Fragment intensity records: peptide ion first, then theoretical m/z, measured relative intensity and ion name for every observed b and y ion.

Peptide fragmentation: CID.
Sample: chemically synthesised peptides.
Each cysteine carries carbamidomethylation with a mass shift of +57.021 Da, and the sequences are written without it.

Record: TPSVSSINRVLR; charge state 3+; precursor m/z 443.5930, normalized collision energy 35
175.119	4	y1+
194.139	1	y3++
199.108	17	b2+
272.190	1	y4++
286.140	2	b3+
288.203	1	y2+
329.211	35	y5++
385.208	3	b4+
387.271	1	y3+
429.269	12	y7++
471.754	1	b9++
472.240	1	b5+
472.785	39	y8++
521.288	1	b10++
543.373	1	y4+
559.272	1	b6+
565.836	100	y10++
577.830	2	b11++
614.362	30	y11++
657.415	1	y5+
672.356	1	b7+
770.500	1	y6+
786.399	1	b8+
857.532	1	y7+
942.500	1	b9+
944.564	1	y8+
1041.569	1	b10+
1043.632	1	y9+
1154.653	1	b11+

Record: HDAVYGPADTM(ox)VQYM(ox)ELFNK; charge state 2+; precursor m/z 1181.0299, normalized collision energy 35
408.224	10	y3+
423.199	37	b4+
514.228	2	b10++
521.308	11	y4+
586.262	67	b5+
637.280	2	b12++
643.283	45	b6+
650.351	15	y5+
701.309	3	b13++
718.333	3	y11++
740.336	3	b7+
782.840	6	b14++
797.386	21	y6+
811.365	22	y13++
811.373	22	b8+
856.358	5	b15++
859.892	2	y14++
888.403	24	y15++
920.879	10	b16++
926.400	100	b9+
960.450	29	y7+
969.934	30	y16++
977.422	13	b17++
1019.468	8	y17++
1027.448	22	b10+
1050.956	8	b18++
1054.987	18	y18++
1088.508	33	y8+
1112.500	10	y19++
1174.483	4	b11+
1273.552	37	b12+
1334.612	8	y10+
1401.610	45	b13+
1435.660	79	y11+
1550.687	19	y12+
1564.674	22	b14+
1621.724	3	y13+
1711.709	57	b15+
1718.776	56	y14+
1775.798	94	y15+
1840.752	9	b16+
1938.861	52	y16+
1953.836	19	b17+

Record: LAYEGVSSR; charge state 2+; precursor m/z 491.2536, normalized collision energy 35
175.119	1	y1+
185.128	24	b2+
253.140	1	y5++
262.151	6	y2+
317.661	1	y6++
348.192	13	b3+
349.183	40	y3+
399.193	75	y7++
434.712	2	y8++
448.251	13	y4+
477.234	31	b4+
505.273	72	y5+
534.256	5	b5+
633.324	19	b6+
634.315	44	y6+
720.356	4	b7+
797.379	100	y7+
807.388	1	b8+
868.416	9	y8+

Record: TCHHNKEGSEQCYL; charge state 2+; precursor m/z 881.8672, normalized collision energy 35
262.086	1	b2+
295.165	3	y2+
399.145	10	b3+
454.196	1	b7++
455.196	7	y3+
526.222	1	b9++
536.203	18	b4+
557.248	1	y9++
583.254	6	y4+
590.744	3	b10++
614.269	5	y10++
650.246	16	b5+
654.773	11	b11++
682.799	13	y11++
712.297	5	y5+
734.788	52	b12++
751.328	65	y12++
778.341	16	b6+
799.329	8	y6+
816.320	100	b13++
831.343	7	y13++
856.351	11	y7+
907.384	4	b7+
964.405	7	b8+
985.393	8	y8+
1051.437	7	b9+
1113.488	21	y9+
1180.480	25	b10+
1227.531	38	y10+
1308.539	18	b11+
1364.590	28	y11+
1501.649	2	y12+

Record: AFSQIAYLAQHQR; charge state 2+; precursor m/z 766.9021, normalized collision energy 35
219.113	1	b2+
303.178	8	y2+
306.145	2	b3+
376.712	1	y6++
434.203	5	b4+
440.236	21	y3+
458.243	1	y7++
493.762	2	y8++
547.287	9	b5+
550.304	8	y9++
568.295	30	y4+
614.333	6	y10++
618.325	8	b6+
639.332	59	y5+
657.849	36	y11++
731.383	7	y12++
752.416	43	y6+
781.388	7	b7+
894.472	11	b8+
915.480	70	y7+
965.509	10	b9+
986.517	100	y8+
1093.568	4	b10+
1099.601	22	y9+
1227.659	3	y10+
1230.627	12	b11+
1314.691	3	y11+
1358.685	9	b12+
1461.760	1	y12+

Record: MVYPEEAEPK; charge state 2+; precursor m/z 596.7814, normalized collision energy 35
231.116	28	b2+
244.166	4	y2+
287.148	1	y5++
351.669	1	y6++
373.208	1	y3+
394.180	31	b3+
400.195	4	y7++
444.245	1	y4+
481.727	81	y8++
491.232	1	b4+
531.261	1	y9++
573.288	2	y5+
620.275	1	b5+
702.330	2	y6+
749.317	1	b6+
799.383	100	y7+
820.355	2	b7+
949.397	8	b8+
962.447	83	y8+
1046.450	1	b9+
1061.515	5	y9+

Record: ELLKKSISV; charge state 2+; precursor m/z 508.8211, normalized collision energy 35
205.118	60	y2+
243.134	29	b2+
267.168	1	y5++
318.202	3	y3+
331.216	7	y6++
350.224	1	b6++
356.218	7	b3+
387.758	58	y7++
405.234	4	y4+
406.766	7	b7++
444.300	63	y8++
450.282	100	b8++
484.313	9	b4+
533.329	62	y5+
612.408	6	b5+
661.424	80	y6+
699.440	5	b6+
774.508	77	y7+
812.524	28	b7+
887.592	1	y8+
899.556	9	b8+

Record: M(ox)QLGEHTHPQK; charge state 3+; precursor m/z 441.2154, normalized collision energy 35
138.089	1	y2++
147.113	2	y1+
255.145	1	y4++
275.171	1	y2+
276.101	20	b2+
305.669	11	y5++
356.658	7	b6++
372.224	22	y3+
374.198	12	y6++
389.185	19	b3+
407.182	9	b7++
446.207	1	b4+
467.230	100	y8++
475.711	15	b8++
509.283	4	y4+
523.773	70	y9++
524.237	66	b9++
575.249	6	b5+
588.267	38	b10++
610.331	6	y5+
712.308	3	b6+
747.390	1	y6+
813.356	1	b7+
933.454	1	y8+
950.415	1	b8+
1047.468	1	b9+

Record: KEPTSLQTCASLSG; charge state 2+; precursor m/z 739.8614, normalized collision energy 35
258.145	4	b2+
276.155	3	y3+
355.198	2	b3+
363.187	4	y4+
434.225	2	y5+
443.237	3	b8++
456.245	11	b4+
523.253	3	b9++
543.277	9	b5+
558.771	6	b10++
594.255	18	y6+
602.287	13	b11++
656.361	42	b6+
658.829	50	b12++
695.303	25	y7+
702.345	100	b13++
784.420	28	b7+
823.361	25	y8+
885.468	12	b8+
936.445	6	y9+
1023.478	5	y10+
1045.498	15	b9+
1116.535	24	b10+
1124.525	1	y11+
1203.567	19	b11+
1221.578	25	y12+
1316.651	5	b12+
1350.621	8	y13+

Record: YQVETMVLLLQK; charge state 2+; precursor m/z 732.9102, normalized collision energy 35
275.171	11	y2+
292.129	33	b2+
357.250	1	y6++
388.255	17	y3+
391.198	12	b3+
473.294	1	y8++
501.340	42	y4+
520.240	9	b4+
587.349	1	y10++
614.424	22	y5+
621.288	5	b5+
651.378	4	y11++
713.492	18	y6+
752.328	5	b6+
844.532	15	y7+
851.397	10	b7+
945.580	30	y8+
964.481	24	b8+
1074.623	48	y9+
1077.565	19	b9+
1173.691	100	y10+
1190.649	11	b10+
1301.750	1	y11+
1318.708	6	b11+

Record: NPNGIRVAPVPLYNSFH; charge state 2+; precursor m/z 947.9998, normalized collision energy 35
303.145	6	y2+
326.146	1	b3+
383.167	1	b4+
390.177	4	y3+
411.733	1	b8++
460.259	1	b9++
496.251	1	b5+
504.220	7	y4+
537.274	1	y9++
558.320	3	b11++
614.862	3	b12++
622.327	1	y11++
652.353	7	b6+
667.283	14	y5+
696.393	5	b13++
700.378	1	y12++
751.421	12	b7+
753.415	4	b14++
756.920	2	y13++
780.367	2	y6+
785.430	24	y14++
796.931	5	b15++
822.458	34	b8+
842.452	39	y15++
870.465	12	b16++
877.420	81	y7+
890.978	32	y16++
919.511	25	b9+
976.489	2	y8+
1018.579	100	b10+
1073.542	26	y9+
1115.632	4	b11+
1144.579	12	y10+
1228.716	23	b12+
1243.647	5	y11+
1391.779	17	b13+
1399.748	5	y12+
1505.822	11	b14+
1512.832	2	y13+
1569.854	6	y14+
1592.854	9	b15+
1683.897	1	y15+
1739.923	34	b16+
1780.949	1	y16+

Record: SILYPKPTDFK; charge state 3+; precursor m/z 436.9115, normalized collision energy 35
147.113	1	y1+
201.123	11	b2+
205.108	1	y3++
255.632	1	y4++
294.181	7	y2+
304.158	1	y5++
314.207	1	b3+
351.713	1	b6++
368.205	1	y6++
409.208	7	y3+
416.732	4	y7++
450.763	1	b8++
477.271	1	b4+
498.263	8	y8++
508.277	6	b9++
510.256	1	y4+
554.805	100	y9++
574.324	1	b5+
607.309	1	y5+
611.348	1	y10++
702.419	1	b6+
832.456	1	y7+
900.519	1	b8+

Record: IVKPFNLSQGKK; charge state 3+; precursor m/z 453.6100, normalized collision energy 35
147.113	3	y1+
166.618	1	y3++
171.131	1	b3++
213.160	13	b2+
230.648	1	y4++
274.164	2	y5++
275.208	1	y2+
293.192	1	b5++
330.706	3	y6++
332.229	3	y3+
350.213	2	b6++
387.727	1	y7++
406.755	4	b7++
438.307	1	b4+
460.288	4	y4+
461.261	1	y8++
509.788	45	y9++
514.300	1	b9++
542.811	1	b10++
547.320	23	y5+
573.835	100	y10++
585.376	1	b5+
606.859	4	b11++
623.369	43	y11++
660.404	4	y6+
699.419	6	b6+
774.447	2	y7+
812.503	2	b7+
899.535	1	b8+
921.515	1	y8+
1018.568	2	y9+
1027.594	1	b9+
1084.615	1	b10+